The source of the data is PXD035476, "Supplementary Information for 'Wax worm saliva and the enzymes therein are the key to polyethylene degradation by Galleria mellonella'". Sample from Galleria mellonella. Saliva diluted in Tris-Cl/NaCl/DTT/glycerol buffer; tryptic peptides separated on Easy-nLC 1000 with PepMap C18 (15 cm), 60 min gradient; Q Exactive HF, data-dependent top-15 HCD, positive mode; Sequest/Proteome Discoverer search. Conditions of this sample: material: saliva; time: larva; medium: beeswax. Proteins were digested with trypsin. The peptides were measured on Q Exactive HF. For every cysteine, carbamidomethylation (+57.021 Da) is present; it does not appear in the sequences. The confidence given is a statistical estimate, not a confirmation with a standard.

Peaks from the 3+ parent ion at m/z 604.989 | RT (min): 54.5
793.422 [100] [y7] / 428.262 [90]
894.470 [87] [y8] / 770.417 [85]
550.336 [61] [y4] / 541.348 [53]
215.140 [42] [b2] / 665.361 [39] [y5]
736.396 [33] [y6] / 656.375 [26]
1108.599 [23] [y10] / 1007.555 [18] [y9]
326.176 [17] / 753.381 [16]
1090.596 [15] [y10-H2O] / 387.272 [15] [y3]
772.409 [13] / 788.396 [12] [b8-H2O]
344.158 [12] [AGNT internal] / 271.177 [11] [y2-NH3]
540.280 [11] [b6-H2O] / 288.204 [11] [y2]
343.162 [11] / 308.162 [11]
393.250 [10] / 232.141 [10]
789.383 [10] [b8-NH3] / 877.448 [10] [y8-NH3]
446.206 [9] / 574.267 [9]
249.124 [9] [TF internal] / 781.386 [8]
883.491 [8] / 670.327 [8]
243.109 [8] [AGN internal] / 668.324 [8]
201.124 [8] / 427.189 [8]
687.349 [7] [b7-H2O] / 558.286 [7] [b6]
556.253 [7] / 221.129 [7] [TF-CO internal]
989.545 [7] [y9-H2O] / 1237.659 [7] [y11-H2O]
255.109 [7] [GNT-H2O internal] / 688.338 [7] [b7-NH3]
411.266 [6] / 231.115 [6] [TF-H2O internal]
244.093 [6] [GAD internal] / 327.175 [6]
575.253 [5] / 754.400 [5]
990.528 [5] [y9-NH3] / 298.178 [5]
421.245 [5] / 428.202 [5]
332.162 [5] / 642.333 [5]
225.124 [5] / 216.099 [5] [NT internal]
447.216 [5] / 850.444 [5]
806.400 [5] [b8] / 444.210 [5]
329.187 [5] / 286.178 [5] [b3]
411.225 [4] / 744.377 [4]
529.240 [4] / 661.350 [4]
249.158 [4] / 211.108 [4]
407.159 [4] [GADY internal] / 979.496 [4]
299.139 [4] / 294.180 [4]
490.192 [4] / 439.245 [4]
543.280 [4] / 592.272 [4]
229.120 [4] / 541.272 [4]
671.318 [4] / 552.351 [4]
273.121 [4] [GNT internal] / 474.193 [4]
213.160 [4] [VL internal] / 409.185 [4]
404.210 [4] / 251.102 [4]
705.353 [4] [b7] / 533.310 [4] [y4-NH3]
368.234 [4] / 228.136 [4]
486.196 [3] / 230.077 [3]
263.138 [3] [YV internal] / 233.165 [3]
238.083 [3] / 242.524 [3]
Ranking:
- TIAGNTFTLTGADYVLR - 99%
Chemical formula: C81H129N21O26 | Monoisotopic mass: 1811.9418 Da | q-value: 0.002 | Neutral mass: 1811.945 Da | Termini: one end was not made by the enzyme | Order taken from the database: T1-I2, G4-T6, L16-R17